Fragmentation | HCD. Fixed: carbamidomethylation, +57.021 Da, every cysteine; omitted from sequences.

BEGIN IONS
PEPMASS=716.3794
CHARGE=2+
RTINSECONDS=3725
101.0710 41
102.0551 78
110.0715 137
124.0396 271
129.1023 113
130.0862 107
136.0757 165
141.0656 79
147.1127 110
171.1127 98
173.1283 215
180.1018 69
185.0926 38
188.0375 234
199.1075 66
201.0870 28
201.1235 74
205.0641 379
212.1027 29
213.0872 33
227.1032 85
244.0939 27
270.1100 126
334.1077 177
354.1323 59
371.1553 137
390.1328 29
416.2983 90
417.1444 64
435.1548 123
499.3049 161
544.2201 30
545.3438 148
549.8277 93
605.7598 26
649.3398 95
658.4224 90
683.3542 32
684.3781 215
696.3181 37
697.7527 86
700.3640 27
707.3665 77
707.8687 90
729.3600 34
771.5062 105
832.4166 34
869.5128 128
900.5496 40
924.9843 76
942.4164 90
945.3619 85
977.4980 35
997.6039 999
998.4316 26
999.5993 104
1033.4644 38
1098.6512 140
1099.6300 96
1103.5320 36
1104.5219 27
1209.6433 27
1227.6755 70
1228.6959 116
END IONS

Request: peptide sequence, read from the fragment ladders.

Taking the precursor at m/z 716.3794 with its charge of 2+, we get a neutral mass of 1430.744 Da.

The y ladder begins at 19.018 (water plus a proton) and is read from the C-terminus:
y1 147.1127: +128.0949 = K
y3 416.2983: +269.1856 = perhaps L/I + R (order unknown)
y4 545.3438: +129.0455 = E
y5 658.4224: +113.0786 = L/I
y6 771.5062: +113.0838 = L/I
y7 900.5496: +129.0434 = E
y8 997.6039: +97.0543 = P
y9 1098.6512: +101.0473 = T
Gap from the last y ion to MH+: 333.10 = perhaps M(+15.99) + W (order unknown)

b series | from N-terminus | start H+ (1.007):
b2 205.0641: +204.0568 = perhaps G + M(+15.99) (order unknown)
b3 334.1077: +129.0436 = E
b4 435.1548: +101.0471 = T

Reading, N- to C-terminus: [gap 204.0568]ETPELLE[gap 269.1856]K (unresolved stretches are given as masses). Each L may be isoleucine.

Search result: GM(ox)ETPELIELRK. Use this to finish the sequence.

204.0568 Da is GM(ox), whose residues add up to 204.057.
269.1856 Da is LR, whose residues add up to 269.185.
The peptide's calculated mass is 1430.744 Da.

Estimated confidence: 0.99
Matched peaks:
ion	m/z
y8	997.6039
b2	205.0641
p-CH4SO++	684.3781
b3	334.1077
y8++	499.3049
y4	545.3438
y9	1098.6512
b4-CH4SO	371.1553
b3-CH4SO	270.1100
b4	435.1548
y1-H2O	129.1023
y1	147.1127
y1-NH3	130.0862
y6	771.5062
TP-CO internal	171.1127
y9++	549.8277
y5	658.4224
y3	416.2983
p-NH3++	707.8687
PE internal	227.1032
b2-CH4SO	141.0656
immonium E	102.0551
p-H2O++	707.3665
TP internal	199.1075
b4-H2O	417.1444
y7	900.5496